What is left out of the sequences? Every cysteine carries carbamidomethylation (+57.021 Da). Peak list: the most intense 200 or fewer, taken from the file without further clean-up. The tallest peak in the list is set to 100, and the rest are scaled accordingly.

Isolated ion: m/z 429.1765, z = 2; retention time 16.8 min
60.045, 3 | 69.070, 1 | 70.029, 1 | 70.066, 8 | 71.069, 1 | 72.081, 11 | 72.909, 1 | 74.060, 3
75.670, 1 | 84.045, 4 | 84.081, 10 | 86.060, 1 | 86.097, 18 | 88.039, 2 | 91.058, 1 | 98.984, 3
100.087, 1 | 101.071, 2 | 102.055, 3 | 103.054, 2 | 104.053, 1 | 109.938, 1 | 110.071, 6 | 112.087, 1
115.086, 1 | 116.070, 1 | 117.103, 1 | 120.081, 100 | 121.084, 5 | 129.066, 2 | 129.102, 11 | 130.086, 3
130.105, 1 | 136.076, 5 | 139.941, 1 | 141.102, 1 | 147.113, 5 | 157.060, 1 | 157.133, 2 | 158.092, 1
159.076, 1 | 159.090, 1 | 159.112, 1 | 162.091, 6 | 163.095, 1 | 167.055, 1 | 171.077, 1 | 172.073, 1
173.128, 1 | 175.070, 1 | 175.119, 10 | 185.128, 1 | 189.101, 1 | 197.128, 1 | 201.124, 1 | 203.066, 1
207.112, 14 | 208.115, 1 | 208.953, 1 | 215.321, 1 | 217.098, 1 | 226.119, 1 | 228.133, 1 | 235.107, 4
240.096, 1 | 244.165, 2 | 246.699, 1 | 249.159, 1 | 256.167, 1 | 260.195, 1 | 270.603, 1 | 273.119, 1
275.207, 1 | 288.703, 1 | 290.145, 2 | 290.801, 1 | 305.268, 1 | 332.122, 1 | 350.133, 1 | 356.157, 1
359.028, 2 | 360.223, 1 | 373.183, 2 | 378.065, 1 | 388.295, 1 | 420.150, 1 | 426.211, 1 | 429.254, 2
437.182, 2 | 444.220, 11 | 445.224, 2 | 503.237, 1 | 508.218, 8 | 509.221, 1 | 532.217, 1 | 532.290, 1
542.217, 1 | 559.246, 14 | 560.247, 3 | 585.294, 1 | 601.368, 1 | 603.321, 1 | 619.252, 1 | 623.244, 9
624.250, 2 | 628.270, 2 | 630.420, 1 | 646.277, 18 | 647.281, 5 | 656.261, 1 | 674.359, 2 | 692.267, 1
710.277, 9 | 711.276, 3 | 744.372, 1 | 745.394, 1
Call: FSDAM[Oxidation]DR (99%)
PTMs: oxidation on M5
Theoretical neutral mass: 856.3385 Da
Intensity explained: 62%
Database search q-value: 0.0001
Protein: DUOX (MEDL_49121, A0A8S3TS27)
Protein positions: 242-248
Taxon: Mytilus edulis
Order not shown by the fragments: none
Fragment matches:
- 60.045: immonium S
- 88.039: immonium D
- 104.053: immonium M
- 112.087: immonium R-NH3
- 120.081: immonium F
- 121.084: immonium F+i
- 158.092: y1-NH3
- 175.070: int(SD-CO)
- 175.119: y1
- 203.066: int(SD)
- 207.112: a2
- 208.115: a2+i
- 217.098: b2-H2O
- 235.107: b2
- 273.119: y2-NH3
- 290.145: y2
- 332.122: b3-H2O
- 350.133: b3
- 373.183: y3-CH4SO
- 420.150: y3-NH3
- 437.182: y3
- 444.220: y4-CH4SO
- 445.224: y4-CH4SO+i
- 508.218: y4
- 509.221: y4+i
- 559.246: y5-CH4SO
- 560.247: y5-CH4SO+i
- 623.244: y5
- 624.250: y5+i
- 646.277: y6-CH4SO
- 647.281: y6-CH4SO+i
- 692.267: y6-H2O
- 710.277: y6
- 711.276: y6+i

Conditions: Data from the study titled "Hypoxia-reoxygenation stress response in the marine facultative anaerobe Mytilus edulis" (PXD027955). The biological source of the sample is Mytilus edulis. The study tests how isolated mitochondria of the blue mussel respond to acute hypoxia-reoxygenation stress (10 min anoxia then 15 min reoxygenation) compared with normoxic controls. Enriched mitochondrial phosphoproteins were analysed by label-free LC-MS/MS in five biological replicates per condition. Experimental condition: material: digestive gland mitochondria; extract: phosphoprotein enrichment; treatment: normoxic control. Proteolysis was carried out with trypsin. Data acquired on Q Exactive.